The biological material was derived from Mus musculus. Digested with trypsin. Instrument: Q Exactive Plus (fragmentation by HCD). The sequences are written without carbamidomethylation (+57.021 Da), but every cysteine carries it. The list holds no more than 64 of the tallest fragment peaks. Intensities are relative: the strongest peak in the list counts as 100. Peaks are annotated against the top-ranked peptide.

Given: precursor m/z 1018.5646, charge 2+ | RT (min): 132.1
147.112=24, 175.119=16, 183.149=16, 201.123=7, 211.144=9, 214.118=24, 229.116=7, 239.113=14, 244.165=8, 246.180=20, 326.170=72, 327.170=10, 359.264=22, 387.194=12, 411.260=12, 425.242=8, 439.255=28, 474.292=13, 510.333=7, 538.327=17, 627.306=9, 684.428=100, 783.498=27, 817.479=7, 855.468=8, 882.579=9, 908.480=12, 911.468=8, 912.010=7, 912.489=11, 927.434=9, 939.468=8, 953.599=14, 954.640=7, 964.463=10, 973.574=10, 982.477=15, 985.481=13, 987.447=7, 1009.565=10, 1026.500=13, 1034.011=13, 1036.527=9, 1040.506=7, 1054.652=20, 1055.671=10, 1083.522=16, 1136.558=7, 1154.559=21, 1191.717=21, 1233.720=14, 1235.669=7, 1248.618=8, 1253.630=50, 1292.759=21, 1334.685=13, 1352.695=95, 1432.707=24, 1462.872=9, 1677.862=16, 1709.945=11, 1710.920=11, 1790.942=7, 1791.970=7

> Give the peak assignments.
147.112 -> y1, 246.180 -> y2, 359.264 -> y3, 474.292 -> y4, 684.428 -> y6, 783.498 -> y7, 953.599 -> y9, 1054.652 -> y10, 1191.717 -> y11, 1292.759 -> y12, 1462.872 -> y14, 1709.945 -> y16, 855.468 -> y16^2, 912.010 -> y17^2, 214.118 -> b3, 982.477 -> b10, 1083.522 -> b11, 1154.559 -> b12, 1253.630 -> b13, 1352.695 -> b14, 1677.862 -> b17, 1790.942 -> b18, 964.463 -> b10-H2O, 1136.558 -> b12-H2O, 1334.685 -> b14-H2O, 1009.565 -> precursor-H2O^2, 183.149 -> PL-CO internal, 201.123 -> LS internal, 211.144 -> PL internal, 229.116 -> LD internal, 239.113 -> TH internal, 326.170 -> PLD internal, 425.242 -> VPLD internal, 439.255 -> PLDL internal, 538.327 -> PLDLV internal

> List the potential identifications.
GGVLSCGLTHTAVVPLDLVK (99%)

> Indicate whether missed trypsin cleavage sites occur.
No, none.

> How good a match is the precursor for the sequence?
The calculated m/z comes out at 1018.5641, for an error of +0.5 ppm.